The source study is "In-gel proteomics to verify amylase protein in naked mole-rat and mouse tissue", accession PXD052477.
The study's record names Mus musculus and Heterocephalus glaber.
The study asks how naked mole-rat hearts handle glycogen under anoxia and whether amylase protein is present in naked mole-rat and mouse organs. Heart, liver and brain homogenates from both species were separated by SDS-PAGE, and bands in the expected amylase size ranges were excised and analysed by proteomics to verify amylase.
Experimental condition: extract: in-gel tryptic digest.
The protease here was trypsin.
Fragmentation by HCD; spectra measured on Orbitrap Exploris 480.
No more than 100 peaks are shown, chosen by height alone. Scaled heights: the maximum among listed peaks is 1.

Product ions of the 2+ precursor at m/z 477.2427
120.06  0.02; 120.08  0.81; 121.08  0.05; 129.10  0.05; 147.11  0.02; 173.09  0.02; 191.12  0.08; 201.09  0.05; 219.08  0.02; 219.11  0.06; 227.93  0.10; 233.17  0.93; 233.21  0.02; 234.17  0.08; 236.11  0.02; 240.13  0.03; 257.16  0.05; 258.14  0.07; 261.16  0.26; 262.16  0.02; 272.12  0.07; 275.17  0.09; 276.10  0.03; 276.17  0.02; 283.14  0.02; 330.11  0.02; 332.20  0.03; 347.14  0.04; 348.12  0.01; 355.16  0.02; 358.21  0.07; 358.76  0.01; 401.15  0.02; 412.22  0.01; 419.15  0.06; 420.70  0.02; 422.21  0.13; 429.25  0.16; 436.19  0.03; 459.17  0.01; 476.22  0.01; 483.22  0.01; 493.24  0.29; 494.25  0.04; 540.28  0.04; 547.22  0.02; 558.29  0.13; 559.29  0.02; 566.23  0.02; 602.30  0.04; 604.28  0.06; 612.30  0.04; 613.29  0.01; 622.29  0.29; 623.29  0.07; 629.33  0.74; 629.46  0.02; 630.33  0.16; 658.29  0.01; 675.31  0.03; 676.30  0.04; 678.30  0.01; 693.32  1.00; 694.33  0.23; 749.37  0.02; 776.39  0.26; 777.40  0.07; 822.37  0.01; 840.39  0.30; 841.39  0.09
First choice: LFAEAM[+15.9949]QK, probability 99%
Chemical formula: C42H68N10O13S
Monoisotopic mass: 952.4688 Da
Error: +2.1 ppm
Intensity explained: 91%
Neutral mass: 952.471 Da
Residues whose order the peaks leave open: none
Fragment ions: 693.32 (y6); 233.17 (a2); 120.08 (Imm-F); 629.33 (y6-CH4SO); 840.39 (y7); 622.29 (y5); 493.24 (y4); 776.39 (y7-CH4SO); 261.16 (b2); 694.33 (y6 isotope); 429.25 (y4-CH4SO); 630.33 (y6-CH4SO isotope); 558.29 (y5-CH4SO); 422.21 (y3); 275.17 (y2); 841.39 (y7 isotope); 234.17 (a2 isotope); 191.12 (int(FA-CO)); 623.29 (y5 isotope); 777.40 (y7-CH4SO isotope); 258.14 (y2-NH3); 272.12 (int(AEA)); 358.21 (y3-CH4SO); 219.11 (int(FA)); 604.28 (y5-H2O); 257.16 (y2-H2O); 129.10 (y1-H2O); 201.09 (int(AE)); 121.08 (Imm-F isotope); 676.30 (y6-NH3); 494.25 (y4 isotope); 347.14 (int(AM[+15.9949]Q)); 675.31 (y6-H2O); 332.20 (b3); 276.10 (int(M[+15.9949]Q)); 219.08 (int(AM[+15.9949])); 262.16 (b2 isotope); 147.11 (y1); 173.09 (int(AE-CO)); 420.70 (y7²⁺); 276.17 (y2 isotope)